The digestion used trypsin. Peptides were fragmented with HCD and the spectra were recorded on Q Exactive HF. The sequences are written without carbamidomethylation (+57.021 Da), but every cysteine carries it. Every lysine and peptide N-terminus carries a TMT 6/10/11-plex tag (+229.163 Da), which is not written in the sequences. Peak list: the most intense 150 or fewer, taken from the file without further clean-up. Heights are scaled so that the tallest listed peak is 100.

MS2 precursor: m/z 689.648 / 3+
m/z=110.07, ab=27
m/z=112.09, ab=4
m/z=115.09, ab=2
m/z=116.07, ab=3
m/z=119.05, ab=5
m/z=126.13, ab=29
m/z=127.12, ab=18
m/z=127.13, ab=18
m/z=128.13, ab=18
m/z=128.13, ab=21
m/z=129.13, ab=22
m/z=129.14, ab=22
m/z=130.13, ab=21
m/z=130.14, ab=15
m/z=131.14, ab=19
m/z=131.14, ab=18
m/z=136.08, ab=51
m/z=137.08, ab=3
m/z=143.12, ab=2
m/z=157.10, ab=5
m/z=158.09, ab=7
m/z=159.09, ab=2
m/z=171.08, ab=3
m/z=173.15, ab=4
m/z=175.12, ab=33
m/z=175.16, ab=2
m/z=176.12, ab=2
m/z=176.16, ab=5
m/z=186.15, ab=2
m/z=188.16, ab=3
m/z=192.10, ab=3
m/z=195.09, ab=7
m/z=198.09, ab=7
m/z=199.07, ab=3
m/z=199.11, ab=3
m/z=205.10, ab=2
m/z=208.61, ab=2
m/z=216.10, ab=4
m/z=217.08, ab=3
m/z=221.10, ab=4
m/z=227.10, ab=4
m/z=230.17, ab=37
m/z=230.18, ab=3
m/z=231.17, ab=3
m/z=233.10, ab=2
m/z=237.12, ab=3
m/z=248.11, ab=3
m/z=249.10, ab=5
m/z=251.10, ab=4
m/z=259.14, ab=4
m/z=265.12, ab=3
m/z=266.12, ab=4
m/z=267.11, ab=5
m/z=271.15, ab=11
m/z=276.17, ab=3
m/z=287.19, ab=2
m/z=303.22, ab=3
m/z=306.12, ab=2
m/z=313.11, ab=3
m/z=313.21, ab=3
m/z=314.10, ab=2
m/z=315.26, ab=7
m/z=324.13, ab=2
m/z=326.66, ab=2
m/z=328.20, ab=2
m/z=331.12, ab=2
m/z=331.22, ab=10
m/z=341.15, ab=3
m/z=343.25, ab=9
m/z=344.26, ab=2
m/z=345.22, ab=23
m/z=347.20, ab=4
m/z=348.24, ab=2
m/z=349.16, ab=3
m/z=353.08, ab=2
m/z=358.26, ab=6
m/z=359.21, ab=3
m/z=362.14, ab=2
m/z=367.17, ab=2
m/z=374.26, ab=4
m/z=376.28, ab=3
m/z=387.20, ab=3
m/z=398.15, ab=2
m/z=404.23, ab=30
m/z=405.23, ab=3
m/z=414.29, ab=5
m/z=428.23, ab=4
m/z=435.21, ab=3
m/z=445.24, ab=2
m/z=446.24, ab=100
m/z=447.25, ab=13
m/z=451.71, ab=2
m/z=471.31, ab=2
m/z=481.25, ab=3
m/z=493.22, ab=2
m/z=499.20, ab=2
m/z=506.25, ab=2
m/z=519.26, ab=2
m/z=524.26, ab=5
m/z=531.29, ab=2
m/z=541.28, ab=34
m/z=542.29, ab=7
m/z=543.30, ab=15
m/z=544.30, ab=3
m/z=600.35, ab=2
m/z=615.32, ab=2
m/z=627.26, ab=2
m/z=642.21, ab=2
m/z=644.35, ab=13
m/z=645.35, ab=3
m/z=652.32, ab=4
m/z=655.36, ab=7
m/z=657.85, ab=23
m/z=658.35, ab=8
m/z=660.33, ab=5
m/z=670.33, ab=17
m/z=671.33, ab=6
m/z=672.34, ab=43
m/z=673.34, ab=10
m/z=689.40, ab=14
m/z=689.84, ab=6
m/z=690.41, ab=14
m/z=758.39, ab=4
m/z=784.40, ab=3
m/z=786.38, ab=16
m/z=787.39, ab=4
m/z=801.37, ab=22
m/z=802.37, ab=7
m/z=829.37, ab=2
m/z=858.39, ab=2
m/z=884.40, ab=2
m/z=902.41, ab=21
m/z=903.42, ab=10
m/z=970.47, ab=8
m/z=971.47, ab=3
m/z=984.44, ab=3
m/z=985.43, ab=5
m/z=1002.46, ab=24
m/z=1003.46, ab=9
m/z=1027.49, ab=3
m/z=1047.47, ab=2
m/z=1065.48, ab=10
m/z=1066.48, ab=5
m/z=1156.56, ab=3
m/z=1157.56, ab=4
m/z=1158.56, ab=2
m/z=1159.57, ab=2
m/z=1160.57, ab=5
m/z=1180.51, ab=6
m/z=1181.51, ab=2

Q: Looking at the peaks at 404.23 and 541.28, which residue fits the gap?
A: The gap is 137.05, which matches histidine (H), residue mass 137.06.

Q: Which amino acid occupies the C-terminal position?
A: It is arginine (R).

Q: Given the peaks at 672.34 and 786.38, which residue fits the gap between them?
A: The residue mass of asparagine (N) is 114.04, which matches the gap of 114.04.

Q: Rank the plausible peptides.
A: TDPENTDYTMEHGATR
Posterior probability: 99%

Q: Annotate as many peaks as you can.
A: 110.07 (Imm-H); 112.09 (Imm-R-NH3); 126.13 (reporter ion); 127.12 (reporter ion); 127.13 (reporter ion); 128.13 (reporter ion); 128.13 (reporter ion); 129.13 (reporter ion); 129.14 (reporter ion); 130.13 (reporter ion); 130.14 (reporter ion); 131.14 (reporter ion); 131.14 (reporter ion); 136.08 (Imm-Y); 137.08 (Imm-Y 13C); 158.09 (y1-NH3); 175.12 (y1); 176.12 (y1 13C); 195.09 (HG internal); 198.09 (NT-H2O internal); 199.07 (TD-H2O internal); 199.11 (PE-CO internal); 205.10 (TM-CO internal); 216.10 (NT internal); 217.08 (TD internal); 227.10 (PE internal); 230.17 (tag ion); 231.17 (tag ion 13C); 233.10 (TM internal); 237.12 (YT-CO internal); 249.10 (EH-H2O internal); 259.14 (y2-NH3); 265.12 (YT internal); 266.12 (HGA internal); 267.11 (EH internal); 271.15 (y5²⁺); 276.17 (y2); 303.22 (a1); 306.12 (EHG-H2O internal); 313.11 (NTD-H2O internal); 324.13 (EHG internal); 326.66 (y6-H2O²⁺); 331.12 (NTD internal); 331.22 (b1); 341.15 (PEN internal); 347.20 (y3); 362.14 (TME internal); 367.17 (HGAT internal); 387.20 (y4-NH3); 398.15 (MEH internal); 404.23 (y4); 405.23 (y4 13C); 428.23 (b2-H2O); 446.24 (b2); 447.25 (b2 13C); 451.71 (y8²⁺); 499.20 (TMEH internal); 524.26 (y5-NH3); 541.28 (y5); 542.29 (y5 13C); 543.30 (b3); 544.30 (b3 13C); 644.35 (a4); 645.35 (a4 13C); 652.32 (y6-H2O); 670.33 (y6); 671.33 (y6 13C); 672.34 (b4); 673.34 (b4 13C); 758.39 (a5); 786.38 (b5); 787.39 (b5 13C); 801.37 (y7); 802.37 (y7 13C); 884.40 (y8-H2O); 902.41 (y8); 903.42 (y8 13C); 984.44 (b7-H2O); 985.43 (b7-NH3); 1002.46 (b7); 1003.46 (b7 13C); 1047.47 (y9-H2O); 1065.48 (y9); 1066.48 (y9 13C); 1180.51 (y10); 1181.51 (y10 13C)

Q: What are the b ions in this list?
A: b1, b2, b3, b4, b5 and b7.

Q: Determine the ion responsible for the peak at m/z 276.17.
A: m/z 276.17 is due to y2, that is, the last 2 residues (TR), charge 1+.

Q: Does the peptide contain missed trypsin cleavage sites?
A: None present.

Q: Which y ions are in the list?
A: y1, y2, y3, y4, y5, y6, y7, y8, y9 and y10.